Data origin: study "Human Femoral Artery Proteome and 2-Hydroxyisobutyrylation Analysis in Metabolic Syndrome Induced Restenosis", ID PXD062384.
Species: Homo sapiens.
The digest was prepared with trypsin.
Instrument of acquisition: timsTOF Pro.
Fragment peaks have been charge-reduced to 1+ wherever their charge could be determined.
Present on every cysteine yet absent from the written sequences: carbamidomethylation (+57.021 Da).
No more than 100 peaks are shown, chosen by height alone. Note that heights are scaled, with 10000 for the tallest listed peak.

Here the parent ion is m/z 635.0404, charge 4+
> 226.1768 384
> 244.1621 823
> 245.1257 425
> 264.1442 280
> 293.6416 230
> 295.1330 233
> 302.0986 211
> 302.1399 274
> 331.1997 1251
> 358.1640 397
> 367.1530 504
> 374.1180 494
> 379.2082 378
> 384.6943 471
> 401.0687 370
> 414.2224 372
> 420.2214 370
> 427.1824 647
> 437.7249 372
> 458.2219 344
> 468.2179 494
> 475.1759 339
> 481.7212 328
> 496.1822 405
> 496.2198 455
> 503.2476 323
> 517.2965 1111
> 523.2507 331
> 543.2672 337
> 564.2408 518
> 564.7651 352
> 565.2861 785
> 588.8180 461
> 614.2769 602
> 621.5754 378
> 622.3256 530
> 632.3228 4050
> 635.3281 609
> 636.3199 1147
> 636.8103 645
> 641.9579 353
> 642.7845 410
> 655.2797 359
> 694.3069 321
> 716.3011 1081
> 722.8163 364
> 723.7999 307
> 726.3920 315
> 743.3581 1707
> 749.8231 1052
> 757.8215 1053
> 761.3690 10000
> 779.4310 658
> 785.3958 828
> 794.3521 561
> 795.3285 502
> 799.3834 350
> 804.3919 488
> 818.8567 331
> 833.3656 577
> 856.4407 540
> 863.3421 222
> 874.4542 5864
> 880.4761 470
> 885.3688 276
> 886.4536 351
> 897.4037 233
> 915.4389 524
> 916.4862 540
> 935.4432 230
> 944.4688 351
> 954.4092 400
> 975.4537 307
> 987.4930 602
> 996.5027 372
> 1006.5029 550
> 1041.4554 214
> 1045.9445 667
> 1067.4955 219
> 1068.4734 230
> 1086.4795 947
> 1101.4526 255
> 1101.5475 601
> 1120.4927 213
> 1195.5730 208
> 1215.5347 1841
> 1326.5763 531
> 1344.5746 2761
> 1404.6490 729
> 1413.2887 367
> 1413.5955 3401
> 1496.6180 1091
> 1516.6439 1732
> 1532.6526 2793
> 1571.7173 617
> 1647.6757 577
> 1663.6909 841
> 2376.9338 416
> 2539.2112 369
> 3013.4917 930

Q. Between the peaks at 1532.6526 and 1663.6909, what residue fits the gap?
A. The step is 131.0383; methionine (M) has residue mass 131.0405 and matches it.

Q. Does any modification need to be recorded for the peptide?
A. No.

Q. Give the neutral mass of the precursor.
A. 2536.132 Da, where the mass equals 4 times (m/z − 1.00728).

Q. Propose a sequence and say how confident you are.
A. {"SKDHFGLEGDEESTMLEDSVSPK": "firm, 99%"}

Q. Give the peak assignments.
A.
ion	m/z
y2	244.16
y3	331.20
y5	517.30
y6	632.32
y7	761.37
y8	874.45
y8 2+	437.72
y9 2+	503.25
b4	468.22
b7	785.40
b10	1086.48
b11	1215.53
b12	1344.57
b13 2+	716.30
b14	1532.65
b15	1663.69
y7-H2O	743.36
y8-H2O	856.44
y9-H2O	987.49
b6-NH3	655.28
b7-NH3 2+	384.69
b8-NH3	897.40
b10-H2O	1068.47
b12-H2O	1326.58
b13-H2O	1413.60
b14-H2O 2+	757.82
b19-NH3 2+	1045.94
int. EGD	302.10
int. DEE	374.12